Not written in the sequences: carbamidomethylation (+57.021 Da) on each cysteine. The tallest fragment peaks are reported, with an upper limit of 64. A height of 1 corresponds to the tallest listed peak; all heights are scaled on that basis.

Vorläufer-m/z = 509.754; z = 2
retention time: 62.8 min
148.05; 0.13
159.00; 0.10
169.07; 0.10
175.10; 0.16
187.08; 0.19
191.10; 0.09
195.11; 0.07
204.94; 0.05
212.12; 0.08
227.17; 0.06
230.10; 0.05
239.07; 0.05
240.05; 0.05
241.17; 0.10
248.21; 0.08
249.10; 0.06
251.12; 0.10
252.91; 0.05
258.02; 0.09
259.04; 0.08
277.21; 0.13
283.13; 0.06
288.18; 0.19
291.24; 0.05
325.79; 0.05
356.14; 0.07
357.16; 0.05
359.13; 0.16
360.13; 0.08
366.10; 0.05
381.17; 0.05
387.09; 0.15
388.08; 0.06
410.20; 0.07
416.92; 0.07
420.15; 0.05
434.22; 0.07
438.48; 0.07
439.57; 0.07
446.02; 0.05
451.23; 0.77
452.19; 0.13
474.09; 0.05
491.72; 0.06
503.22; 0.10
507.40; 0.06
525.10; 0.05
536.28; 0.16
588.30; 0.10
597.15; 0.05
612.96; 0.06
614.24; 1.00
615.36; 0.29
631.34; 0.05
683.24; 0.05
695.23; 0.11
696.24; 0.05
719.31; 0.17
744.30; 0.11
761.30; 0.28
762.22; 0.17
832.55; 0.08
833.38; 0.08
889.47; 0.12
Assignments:
ion	m/z
y1	175.10
y2	288.18
y3	451.23
y4	614.24
y5	761.30
y5 2+	381.17
y6	832.55
y7	889.47
b2	187.08
b3	258.02
y3-NH3	434.22
b2-H2O	169.07
b3-H2O	240.05
b4-H2O	387.09
a2	159.00
a3	230.10
y3 isotope	452.19
y4 isotope	615.36
y5 isotope	762.22
Likeliest peptide: EGAFYYLR (0.99)
Modifications: none
Matched intensity: 54%
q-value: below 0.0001
Source protein: Ribosome maturation factor RimP (rimP, D6GRW8)
Protein's organism: Filifactor alocis

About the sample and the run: Biological source: Filifactor alocis. Digestion protease: trypsin. Tandem mass spectra were obtained on Orbitrap Fusion by means of HCD fragmentation. Fragment m/z values are accurate only to about 0.5.